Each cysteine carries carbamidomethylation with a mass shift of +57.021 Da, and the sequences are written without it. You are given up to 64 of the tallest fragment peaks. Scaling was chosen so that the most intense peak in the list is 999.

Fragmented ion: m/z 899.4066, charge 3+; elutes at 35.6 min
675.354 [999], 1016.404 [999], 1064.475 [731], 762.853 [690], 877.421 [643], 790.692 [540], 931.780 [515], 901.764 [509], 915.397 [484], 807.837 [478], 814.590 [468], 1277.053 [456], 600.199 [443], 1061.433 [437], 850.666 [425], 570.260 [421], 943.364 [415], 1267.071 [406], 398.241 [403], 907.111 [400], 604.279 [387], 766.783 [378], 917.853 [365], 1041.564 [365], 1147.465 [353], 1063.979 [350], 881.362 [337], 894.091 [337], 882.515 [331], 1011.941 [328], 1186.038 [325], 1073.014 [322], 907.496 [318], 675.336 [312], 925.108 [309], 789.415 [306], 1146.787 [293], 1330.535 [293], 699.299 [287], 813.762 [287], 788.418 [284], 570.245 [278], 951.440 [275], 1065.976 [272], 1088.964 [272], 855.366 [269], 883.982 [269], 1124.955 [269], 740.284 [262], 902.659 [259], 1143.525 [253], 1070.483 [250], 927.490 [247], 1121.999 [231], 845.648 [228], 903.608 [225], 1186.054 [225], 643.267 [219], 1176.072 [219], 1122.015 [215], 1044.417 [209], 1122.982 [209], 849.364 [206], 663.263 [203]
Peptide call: YYKDEEDTKPQGCMYLPGCTIK, very likely, 90%
Modified residues: only the fixed ones
Chemical formula: C117H178N28O39S3
Theoretical neutral mass: 2695.1968 Da
Mass error: +0.4 ppm
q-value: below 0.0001
Protein: Rho GTPase-activating protein 25 (ARHGAP25, P42331)
Neutral mass: 2695.198 Da
Cleavage: one end was not made by the enzyme
Order not shown by the fragments: K3-D4, E6-D7, P10-C13, M14-Y15, P17-K22
Assigned peaks:
675.354	y6
788.418	y7
762.853	y13(2+)
877.421	y15(2+)
1063.979	y18(2+)
790.692	y20(3+)
1267.071	y21(2+)
570.260	b4
699.299	b5
943.364	b7
1044.417	b8
807.837	b13(2+)
1064.475	y18(2+) isotope

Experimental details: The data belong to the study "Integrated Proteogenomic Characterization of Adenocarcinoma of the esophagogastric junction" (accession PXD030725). Biological source: Homo sapiens. Sample details: material: esophagogastric junction tissue. Proteolysis: trypsin. The data come from autoflex.